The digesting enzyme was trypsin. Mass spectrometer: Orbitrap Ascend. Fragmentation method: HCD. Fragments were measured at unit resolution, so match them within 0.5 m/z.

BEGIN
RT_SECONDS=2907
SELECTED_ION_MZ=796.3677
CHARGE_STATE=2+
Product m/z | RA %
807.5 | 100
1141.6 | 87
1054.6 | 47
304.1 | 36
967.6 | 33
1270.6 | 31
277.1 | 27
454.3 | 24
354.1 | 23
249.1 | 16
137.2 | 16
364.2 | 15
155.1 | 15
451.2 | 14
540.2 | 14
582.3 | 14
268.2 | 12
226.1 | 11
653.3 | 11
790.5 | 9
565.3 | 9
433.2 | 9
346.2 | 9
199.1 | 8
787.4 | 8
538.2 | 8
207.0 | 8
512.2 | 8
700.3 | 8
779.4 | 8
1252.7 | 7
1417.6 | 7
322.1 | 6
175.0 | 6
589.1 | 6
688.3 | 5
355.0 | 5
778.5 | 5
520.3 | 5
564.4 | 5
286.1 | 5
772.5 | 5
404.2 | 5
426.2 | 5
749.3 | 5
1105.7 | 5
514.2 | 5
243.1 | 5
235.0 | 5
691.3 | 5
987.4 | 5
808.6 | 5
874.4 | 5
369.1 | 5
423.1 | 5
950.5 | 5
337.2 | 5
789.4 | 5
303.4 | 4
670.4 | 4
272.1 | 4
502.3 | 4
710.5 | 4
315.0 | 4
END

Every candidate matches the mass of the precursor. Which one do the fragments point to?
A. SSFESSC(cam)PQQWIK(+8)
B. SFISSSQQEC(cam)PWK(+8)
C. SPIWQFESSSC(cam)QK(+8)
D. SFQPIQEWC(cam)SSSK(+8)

Option A, SSFESSC(cam)PQQWIK(+8). Looking at matched b and y ions, we get 16 for A, 2 for B, 1 for C and 2 for D.

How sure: 0.99
Annotation:
- 155.1: y1
- 268.2: y2
- 454.3: y3
- 582.3: y4
- 710.5: y5
- 807.5: y6
- 404.2: y6++
- 967.6: y7
- 1054.6: y8
- 1141.6: y9
- 1270.6: y10
- 1417.6: y11
- 175.0: b2
- 322.1: b3
- 451.2: b4
- 538.2: b5
- 137.2: y1-H2O
- 564.4: y4-H2O
- 565.3: y4-NH3
- 790.5: y6-NH3
- 950.5: y7-NH3
- 1252.7: y10-H2O
- 700.3: y11-H2O++
- 304.1: b3-H2O
- 433.2: b4-H2O
- 520.3: b5-H2O
- 423.1: a4
- 787.4: precursor-H2O++
- 808.6: y6 isotope